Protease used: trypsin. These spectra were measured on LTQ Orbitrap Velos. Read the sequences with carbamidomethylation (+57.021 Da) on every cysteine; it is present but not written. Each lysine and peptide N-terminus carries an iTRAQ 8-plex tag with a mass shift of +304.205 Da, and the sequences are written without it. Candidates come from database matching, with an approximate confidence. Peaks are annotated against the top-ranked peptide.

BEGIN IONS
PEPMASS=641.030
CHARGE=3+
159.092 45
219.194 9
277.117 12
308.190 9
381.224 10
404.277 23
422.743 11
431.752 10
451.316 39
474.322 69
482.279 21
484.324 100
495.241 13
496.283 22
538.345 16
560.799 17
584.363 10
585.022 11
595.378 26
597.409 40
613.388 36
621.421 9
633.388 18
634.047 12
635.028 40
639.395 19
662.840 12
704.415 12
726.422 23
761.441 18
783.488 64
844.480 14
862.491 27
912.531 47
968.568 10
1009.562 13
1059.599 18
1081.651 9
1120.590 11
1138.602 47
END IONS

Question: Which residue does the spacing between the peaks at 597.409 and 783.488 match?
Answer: The residue mass of tryptophan (W) is 186.079, which matches the gap of 186.079.

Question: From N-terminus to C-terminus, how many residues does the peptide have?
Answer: The peptide is 14 residues long.

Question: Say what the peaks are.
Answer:
y4: 484.324
y5: 597.409
y6: 783.488
y7: 912.531
y8: 1059.599
b1: 404.277
b3: 633.388
b5: 761.441
b6: 862.491
b7: 1009.562
b8: 1138.602
b6-H2O: 844.480
b8-H2O: 1120.590
precursor-H2O+++: 635.028
int. FE: 277.117
imm W: 159.092

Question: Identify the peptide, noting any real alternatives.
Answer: VTQAGTFEWLPVLR
How sure: 99%
Runners-up: none close

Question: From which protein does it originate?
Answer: SET domain-containing protein (PHATRDRAFT_bd1764, B7S4G9), residues 590 to 603.

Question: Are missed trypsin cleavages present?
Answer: Zero missed sites.

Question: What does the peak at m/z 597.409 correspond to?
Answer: The signal at m/z 597.409 corresponds to y5, namely the last 5 residues (LPVLR), charge 1+.